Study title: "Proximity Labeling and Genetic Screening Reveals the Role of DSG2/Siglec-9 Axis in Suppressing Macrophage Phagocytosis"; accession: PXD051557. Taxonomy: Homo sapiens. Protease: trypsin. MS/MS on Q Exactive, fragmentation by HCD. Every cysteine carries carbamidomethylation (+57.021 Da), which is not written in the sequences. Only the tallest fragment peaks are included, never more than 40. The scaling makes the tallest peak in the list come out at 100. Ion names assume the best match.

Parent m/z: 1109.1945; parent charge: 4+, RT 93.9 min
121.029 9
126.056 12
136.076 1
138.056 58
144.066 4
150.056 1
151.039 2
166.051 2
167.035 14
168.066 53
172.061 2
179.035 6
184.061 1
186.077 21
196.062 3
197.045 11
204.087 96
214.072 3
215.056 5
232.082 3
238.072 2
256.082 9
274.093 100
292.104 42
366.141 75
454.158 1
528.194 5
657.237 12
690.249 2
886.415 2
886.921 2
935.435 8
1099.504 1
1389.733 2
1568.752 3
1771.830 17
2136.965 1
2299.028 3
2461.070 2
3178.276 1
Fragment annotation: no ion series assigned
Top hit: no reliable match